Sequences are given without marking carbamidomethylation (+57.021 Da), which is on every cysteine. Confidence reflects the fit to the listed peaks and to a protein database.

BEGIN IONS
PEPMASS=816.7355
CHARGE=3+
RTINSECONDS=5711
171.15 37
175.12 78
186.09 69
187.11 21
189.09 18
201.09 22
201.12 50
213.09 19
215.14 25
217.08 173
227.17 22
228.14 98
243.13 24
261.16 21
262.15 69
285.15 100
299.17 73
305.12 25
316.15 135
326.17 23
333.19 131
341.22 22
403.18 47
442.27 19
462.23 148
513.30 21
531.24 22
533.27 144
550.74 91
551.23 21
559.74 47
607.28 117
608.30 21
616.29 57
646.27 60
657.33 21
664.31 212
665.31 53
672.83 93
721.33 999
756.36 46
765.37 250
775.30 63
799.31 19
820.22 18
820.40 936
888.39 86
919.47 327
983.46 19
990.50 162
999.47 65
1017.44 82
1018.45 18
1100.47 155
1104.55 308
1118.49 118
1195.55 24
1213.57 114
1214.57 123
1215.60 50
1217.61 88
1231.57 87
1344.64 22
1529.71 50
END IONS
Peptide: TDVSQDELETLINAVVGMAEASR, very strong
PTMs: none; Error: -0.1 ppm; Bonds covered: 21 of 22; Precursor neutral mass: 2447.185 Da; Residues whose order the peaks leave open: T1-D2
Labelled peaks: 175.12 is y1, 262.15 is y2, 333.19 is y3, 462.23 is y4, 533.27 is y5, 664.31 is y6, 721.33 is y7, 820.40 is y8, 919.47 is y9, 990.50 is y10, 1104.55 is y11, 217.08 is b2, 316.15 is b3, 403.18 is b4, 531.24 is b5, 646.27 is b6, 775.30 is b7, 888.39 is b8, 1017.44 is b9, 1118.49 is b10, 1231.57 is b11, 1100.47 is b10-18, 1213.57 is b11-18, 189.09 is a2, 186.09 is internal NA, 187.11 is internal VS, 201.09 is internal AE, 215.14 is internal TL, 227.17 is internal LI, 228.14 is internal IN, 243.13 is internal EL, 285.15 is internal NAV, 299.17 is internal INA, 341.22 is internal LIN, 1214.57 is b11-18 13C

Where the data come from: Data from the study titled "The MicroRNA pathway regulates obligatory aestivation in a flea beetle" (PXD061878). Taxon: Psylliodes chrysocephalus. Sample conditions: material: whole body, adult females (pool of 4). Proteolysis: trypsin. MS instrument: Q Exactive | fragmentation: HCD.